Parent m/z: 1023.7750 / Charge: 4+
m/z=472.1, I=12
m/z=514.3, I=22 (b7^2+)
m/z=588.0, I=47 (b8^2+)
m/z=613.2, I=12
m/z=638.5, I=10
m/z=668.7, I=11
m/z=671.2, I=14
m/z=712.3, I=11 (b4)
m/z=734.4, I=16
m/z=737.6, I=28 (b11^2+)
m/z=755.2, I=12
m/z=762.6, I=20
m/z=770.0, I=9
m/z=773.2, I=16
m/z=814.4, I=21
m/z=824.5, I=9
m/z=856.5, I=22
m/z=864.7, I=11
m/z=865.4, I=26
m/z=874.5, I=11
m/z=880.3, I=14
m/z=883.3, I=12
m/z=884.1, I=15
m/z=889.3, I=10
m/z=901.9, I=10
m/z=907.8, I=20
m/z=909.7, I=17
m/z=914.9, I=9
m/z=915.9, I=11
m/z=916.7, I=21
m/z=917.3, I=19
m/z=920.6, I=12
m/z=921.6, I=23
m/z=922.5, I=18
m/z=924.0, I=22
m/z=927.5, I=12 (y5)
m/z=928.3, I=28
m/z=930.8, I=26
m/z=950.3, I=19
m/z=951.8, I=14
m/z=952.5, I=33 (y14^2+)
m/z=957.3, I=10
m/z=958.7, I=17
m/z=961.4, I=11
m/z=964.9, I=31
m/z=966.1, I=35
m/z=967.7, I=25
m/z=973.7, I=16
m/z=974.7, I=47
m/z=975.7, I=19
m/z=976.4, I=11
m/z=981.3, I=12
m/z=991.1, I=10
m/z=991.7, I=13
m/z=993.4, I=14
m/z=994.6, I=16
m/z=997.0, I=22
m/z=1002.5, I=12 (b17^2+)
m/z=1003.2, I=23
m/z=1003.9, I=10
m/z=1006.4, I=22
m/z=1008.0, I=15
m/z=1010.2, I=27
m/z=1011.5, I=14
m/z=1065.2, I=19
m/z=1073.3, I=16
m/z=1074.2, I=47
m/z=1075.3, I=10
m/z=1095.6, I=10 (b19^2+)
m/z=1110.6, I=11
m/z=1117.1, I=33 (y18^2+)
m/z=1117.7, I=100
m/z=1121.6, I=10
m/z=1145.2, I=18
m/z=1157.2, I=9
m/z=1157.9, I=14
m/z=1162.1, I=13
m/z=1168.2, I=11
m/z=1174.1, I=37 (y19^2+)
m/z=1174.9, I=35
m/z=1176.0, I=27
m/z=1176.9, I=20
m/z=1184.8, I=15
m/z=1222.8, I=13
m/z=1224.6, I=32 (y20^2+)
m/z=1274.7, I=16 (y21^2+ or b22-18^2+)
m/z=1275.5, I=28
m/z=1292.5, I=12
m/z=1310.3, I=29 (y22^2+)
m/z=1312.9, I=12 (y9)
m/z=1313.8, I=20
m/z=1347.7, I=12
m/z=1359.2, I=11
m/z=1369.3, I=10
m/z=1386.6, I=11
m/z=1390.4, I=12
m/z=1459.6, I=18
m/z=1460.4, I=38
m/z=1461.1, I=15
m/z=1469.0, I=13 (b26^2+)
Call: (tmt)-FVHVGEEFPSDATTLSGADTFQTLGVTQHWDLK(tmt)
Reliability: 99%
Mods: a TMT 6/10/11-plex tag on the N-terminus and a TMT 6/10/11-plex tag on K33
Monoisotopic mass: 4091.0682 Da
Matched intensity: 18%
Bond coverage: 12 of 32
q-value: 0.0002
Source protein: DNA-directed RNA polymerases I and III subunit RPAC1 (PAPYR_4274, A0ABQ8UMP2)
Position in protein: 15-47
Precursor neutral mass: 4091.071 Da
Order taken from the database: F1-V4, G5-E7, P9-D11, A12-T13, S16-G17, A18-D19, T20-L24, G25-V26, T27-Q28, H29-K33

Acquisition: The sample was taken from Paratrimastix pyriformis. The sample: material: cells; tmt channels: differential centrifugation subcellular fractions (LOPIT). Enzyme used for proteolysis: trypsin. Fragmentation was carried out by CID, with Orbitrap Fusion as the instrument. MS2 resolution: low (0.5 m/z tolerance).